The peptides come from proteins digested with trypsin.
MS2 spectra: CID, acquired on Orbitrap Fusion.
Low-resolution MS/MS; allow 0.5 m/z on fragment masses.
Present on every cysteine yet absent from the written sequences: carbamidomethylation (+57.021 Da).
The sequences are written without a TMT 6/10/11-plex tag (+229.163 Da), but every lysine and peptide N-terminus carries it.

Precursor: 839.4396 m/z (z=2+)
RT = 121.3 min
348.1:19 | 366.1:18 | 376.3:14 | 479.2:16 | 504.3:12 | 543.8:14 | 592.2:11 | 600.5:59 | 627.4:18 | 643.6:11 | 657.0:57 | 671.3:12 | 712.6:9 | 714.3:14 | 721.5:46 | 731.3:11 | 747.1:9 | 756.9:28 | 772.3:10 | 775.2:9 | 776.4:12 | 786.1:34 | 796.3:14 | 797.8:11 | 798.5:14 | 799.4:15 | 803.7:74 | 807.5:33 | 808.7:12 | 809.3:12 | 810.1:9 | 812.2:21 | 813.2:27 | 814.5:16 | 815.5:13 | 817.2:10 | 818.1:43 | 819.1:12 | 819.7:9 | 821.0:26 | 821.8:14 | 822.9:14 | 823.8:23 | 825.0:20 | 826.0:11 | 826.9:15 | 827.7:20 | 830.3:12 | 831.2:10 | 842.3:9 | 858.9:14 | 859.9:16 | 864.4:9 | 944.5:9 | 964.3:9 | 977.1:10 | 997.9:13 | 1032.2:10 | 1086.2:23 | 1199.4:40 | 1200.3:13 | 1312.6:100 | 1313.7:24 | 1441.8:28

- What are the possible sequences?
  1. AVAENQPFLIEAM(+15.99) (very high)

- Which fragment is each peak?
  348.1 is y3-H2O, 366.1 is y3, 479.2 is y4, 592.2 is y5, 600.5 is b4, 714.3 is b5, 830.3 is precursor-H2O^2+, 842.3 is b6, 964.3 is y8, 1199.4 is b9, 1200.3 is b9 M+1, 1312.6 is b10, 1313.7 is b10 M+1, 1441.8 is b11

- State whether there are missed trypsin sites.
  There are none.

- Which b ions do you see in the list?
  b4, b5, b6, b9, b10 and b11.